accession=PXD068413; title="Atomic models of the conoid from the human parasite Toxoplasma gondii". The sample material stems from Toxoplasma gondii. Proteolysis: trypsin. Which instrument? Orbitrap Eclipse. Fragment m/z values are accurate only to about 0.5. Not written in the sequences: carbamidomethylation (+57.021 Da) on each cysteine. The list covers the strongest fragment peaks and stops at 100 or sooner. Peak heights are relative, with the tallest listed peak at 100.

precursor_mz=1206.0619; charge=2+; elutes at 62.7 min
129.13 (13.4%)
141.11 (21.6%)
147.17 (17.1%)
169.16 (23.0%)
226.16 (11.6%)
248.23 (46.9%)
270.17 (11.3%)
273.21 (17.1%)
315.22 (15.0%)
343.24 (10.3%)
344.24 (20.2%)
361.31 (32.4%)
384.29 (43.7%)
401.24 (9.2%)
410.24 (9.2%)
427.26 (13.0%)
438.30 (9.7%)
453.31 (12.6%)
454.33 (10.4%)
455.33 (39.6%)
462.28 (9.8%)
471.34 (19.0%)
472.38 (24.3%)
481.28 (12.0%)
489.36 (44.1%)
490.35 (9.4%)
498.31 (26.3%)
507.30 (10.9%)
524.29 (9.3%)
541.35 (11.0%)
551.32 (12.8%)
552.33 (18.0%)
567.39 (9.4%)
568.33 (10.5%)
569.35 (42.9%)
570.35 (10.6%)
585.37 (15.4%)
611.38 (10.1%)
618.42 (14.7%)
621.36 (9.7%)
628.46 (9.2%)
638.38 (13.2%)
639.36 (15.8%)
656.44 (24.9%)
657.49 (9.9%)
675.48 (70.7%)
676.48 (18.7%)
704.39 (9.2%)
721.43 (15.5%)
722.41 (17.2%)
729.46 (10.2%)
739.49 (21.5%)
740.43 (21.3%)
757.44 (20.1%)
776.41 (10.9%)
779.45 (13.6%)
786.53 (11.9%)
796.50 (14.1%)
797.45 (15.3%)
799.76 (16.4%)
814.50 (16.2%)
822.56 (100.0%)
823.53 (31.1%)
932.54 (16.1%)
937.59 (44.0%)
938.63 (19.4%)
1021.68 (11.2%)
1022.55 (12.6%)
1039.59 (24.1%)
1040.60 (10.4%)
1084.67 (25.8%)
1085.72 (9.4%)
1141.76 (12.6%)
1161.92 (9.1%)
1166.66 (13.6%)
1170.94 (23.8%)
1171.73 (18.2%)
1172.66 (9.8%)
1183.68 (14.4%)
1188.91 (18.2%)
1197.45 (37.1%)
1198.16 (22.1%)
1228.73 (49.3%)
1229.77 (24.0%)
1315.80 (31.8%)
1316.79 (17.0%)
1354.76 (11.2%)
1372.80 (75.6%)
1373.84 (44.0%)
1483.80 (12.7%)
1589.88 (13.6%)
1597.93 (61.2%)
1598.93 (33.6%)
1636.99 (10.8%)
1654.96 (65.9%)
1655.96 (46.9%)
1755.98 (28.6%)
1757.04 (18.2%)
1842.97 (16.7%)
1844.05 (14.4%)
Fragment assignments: y1-H2O at 129.13, y1 at 147.17, b2 at 169.16, y2 at 248.23, b3 at 270.17, y3 at 361.31, a5 at 427.26, b5-NH3 at 438.30, b5 at 455.33, y4-NH3 at 472.38, y4 at 489.36, y4 M+1 at 490.35, a6 at 541.35, b6-H2O at 551.32, b6-NH3 at 552.33, b6 at 569.35, b6 M+1 at 570.35, y5 at 618.42, a7 at 628.46, b7-H2O at 638.38, b7-NH3 at 639.36, b7 at 656.44, y6 at 675.48, y6 M+1 at 676.48, a8 at 729.46, b8-H2O at 739.49, b8 at 757.44, a9 at 786.53, b9-H2O at 796.50, b9-NH3 at 797.45, y15++ at 799.76, b9 at 814.50, y7 at 822.56, y7 M+1 at 823.53, y8 at 937.59, y8 M+1 at 938.63, b11-H2O at 1021.68, b11-NH3 at 1022.55, b11 at 1039.59, b11 M+1 at 1040.60, y9 at 1084.67, y9 M+1 at 1085.72, b13-NH3 at 1166.66, y23++ at 1170.94, y10 at 1171.73, y10 M+1 at 1172.66, b13 at 1183.68, parent-H2O++ at 1197.45, y11 at 1228.73, y11 M+1 at 1229.77, y12 at 1315.80, y12 M+1 at 1316.79, y13-H2O at 1354.76, y13 at 1372.80, y13 M+1 at 1373.84, y14-NH3 at 1483.80, b17 at 1589.88, y15 at 1597.93, y15 M+1 at 1598.93, y16 at 1654.96, y16 M+1 at 1655.96, y17 at 1755.98, y17 M+1 at 1757.04, y18 at 1842.97, y18 M+1 at 1844.05
ID: APTGQNSTGPQGSGSFDFGEQLTK - 0.99
PTMs: none
Elemental formula: C102H155N29O39
Theoretical neutral mass: 2410.1037 Da
Matched intensity: 76%
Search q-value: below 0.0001
Protein match: Glideosome-associated protein with multiple-membrane spans GAPM2B (GAPM2B, S8F2F5)
Position in protein: 30-53
Order not shown by the fragments: G4-Q5, P10-Q11